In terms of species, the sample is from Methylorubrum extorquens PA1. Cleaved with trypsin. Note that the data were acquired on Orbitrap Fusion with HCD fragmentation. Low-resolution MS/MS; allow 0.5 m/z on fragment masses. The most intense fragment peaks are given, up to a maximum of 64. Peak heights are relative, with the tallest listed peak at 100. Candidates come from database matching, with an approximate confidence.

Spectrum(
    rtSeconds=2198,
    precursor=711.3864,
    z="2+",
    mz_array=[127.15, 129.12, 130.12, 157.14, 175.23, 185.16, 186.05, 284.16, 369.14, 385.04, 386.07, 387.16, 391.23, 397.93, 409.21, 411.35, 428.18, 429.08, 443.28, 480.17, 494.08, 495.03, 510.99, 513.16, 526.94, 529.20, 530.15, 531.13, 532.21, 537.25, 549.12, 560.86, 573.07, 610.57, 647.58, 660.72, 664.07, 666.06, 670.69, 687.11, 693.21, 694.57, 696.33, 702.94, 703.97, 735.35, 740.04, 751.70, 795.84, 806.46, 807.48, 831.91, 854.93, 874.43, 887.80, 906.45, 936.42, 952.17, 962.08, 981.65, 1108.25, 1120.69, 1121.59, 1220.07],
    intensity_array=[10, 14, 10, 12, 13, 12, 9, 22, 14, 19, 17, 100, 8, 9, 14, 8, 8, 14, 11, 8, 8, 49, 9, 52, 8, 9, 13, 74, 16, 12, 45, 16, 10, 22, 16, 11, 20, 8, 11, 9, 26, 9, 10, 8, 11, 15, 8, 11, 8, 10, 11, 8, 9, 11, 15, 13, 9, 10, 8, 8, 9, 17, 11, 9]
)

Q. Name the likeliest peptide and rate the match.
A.
1) TTVGQEAVVKFDK	confident

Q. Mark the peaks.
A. 409.21 y3, 537.25 y4, 735.35 y6, 806.46 y7, 1120.69 y10, 560.86 y10^2, 610.57 y11^2, 687.11 b7, 129.12 y1-H2O, 391.23 y3-H2O, 185.16 b2-H2O, 284.16 b3-H2O, 175.23 a2, 1121.59 y10 M+1

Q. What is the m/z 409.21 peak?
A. mz=409.21; ion=y3; description=the last 3 residues (FDK), charge 1+

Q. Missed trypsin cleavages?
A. The count is 1, after K10.

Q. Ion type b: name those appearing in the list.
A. b7.